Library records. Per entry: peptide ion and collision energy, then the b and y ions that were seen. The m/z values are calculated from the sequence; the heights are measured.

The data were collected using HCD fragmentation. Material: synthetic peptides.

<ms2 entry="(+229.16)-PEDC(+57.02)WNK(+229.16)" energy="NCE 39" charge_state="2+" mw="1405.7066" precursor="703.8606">
<masses>376.276 456.266 490.319 571.292 676.398 731.323 836.429 917.402 951.456 1031.445 1080.498</masses>
<heights>47 33 32 100 22 20 53 8 17 10 5</heights>
<ann>"y1" "b2" "y2" "b3" "y3" "b4" "y4" "b5" "y5" "b6" "y6"</ann>
</ms2>

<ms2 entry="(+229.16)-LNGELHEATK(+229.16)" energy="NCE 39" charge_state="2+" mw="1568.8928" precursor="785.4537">
<masses>343.254 376.276 407.735 447.256 457.297 477.323 511.777 514.319 547.296 548.361 557.309 614.330 643.361 677.403 756.445 814.462 893.504 927.546 1022.547 1056.589 1093.584 1113.610 1227.653</masses>
<heights>47 90 9 3 34 49 6 20 5 78 3 6 100 54 57 49 35 19 39 4 16 11 18</heights>
<ann>"b1" "y1" "y5^2+" "b6^2+" "b2" "y2" "b7^2+" "b3" "b8^2+" "y3" "y8^2+" "y9^2+" "b4" "y4" "b5" "y5" "b6" "y6" "b7" "y7" "b8" "y8" "y9"</ann>
</ms2>

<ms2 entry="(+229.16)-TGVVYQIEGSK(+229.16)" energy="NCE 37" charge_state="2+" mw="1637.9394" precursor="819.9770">
<masses>331.218 376.276 388.239 463.308 487.308 520.329 586.376 649.372 749.440 762.456 877.498 890.514 990.582 1053.578 1119.625 1152.646 1176.646 1251.715 1263.678 1308.736</masses>
<heights>24 27 55 16 100 57 67 37 31 27 40 14 11 21 8 10 2 1 2 5</heights>
<ann>"b1" "y1" "b2" "y2" "b3" "y3" "b4" "y4" "b5" "y5" "b6" "y6" "b7" "y7" "b8" "y8" "b9" "y9" "b10" "y10"</ann>
</ms2>